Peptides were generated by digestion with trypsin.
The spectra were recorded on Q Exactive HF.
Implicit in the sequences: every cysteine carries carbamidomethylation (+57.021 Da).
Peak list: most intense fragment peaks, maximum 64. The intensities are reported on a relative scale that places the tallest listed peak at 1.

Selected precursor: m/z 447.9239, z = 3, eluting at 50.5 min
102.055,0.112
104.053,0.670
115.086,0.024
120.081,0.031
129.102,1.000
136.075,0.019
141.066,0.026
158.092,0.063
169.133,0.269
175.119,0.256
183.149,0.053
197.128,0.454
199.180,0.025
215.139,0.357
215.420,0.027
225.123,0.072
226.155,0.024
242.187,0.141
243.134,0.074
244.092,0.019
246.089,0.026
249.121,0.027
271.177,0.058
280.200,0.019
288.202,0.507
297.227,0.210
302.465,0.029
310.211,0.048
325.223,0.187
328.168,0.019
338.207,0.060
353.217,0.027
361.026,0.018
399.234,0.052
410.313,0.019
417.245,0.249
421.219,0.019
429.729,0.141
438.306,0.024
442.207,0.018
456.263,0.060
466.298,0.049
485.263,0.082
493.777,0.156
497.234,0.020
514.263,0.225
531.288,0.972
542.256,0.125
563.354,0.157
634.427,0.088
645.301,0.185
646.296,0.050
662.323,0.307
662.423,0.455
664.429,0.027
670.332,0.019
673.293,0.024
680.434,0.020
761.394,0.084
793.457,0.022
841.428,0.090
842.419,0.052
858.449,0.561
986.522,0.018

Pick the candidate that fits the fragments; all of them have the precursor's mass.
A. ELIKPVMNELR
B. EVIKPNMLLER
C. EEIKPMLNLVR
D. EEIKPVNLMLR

Answer: A
b and y ion matches: 11 for A, 2 for B, 1 for C and 2 for D.

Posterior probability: 0.99
Peak identities: y1 +R (175.119) | y2 +L (288.202) | y3 +E (417.245) | y4 +N (531.288) | y5 +M (662.323) | y6 +V (761.394) | y7 +P (858.449) | y7^2 (429.729) | y8^2 +K (493.777) | b2 +EL (243.134) | b6 (680.434) | y1-NH3 (158.092) | y2-NH3 (271.177) | y3-H2O (399.234) | y4-NH3 (514.263) | y5-NH3 (645.301) | y7-NH3 (841.428) | y7-NH3^2 (421.219) | y8-NH3^2 (485.263) | b2-H2O (225.123) | b3-H2O (338.207) | b4-H2O (466.298) | b5-H2O (563.354) | b6-H2O (662.423) | b7-H2O (793.457) | a1 (102.055) | a2 (215.139) | internal-PV-CO (169.133) | internal-PV (197.128) | internal-KP (226.155) | internal-IK (242.187) | internal-NE (244.092) | internal-MN (246.089) | internal-KPV (325.223) | internal-PVM (328.168) | internal-IKPV (438.306) | internal-KPVM (456.263) | imm(M) (104.053)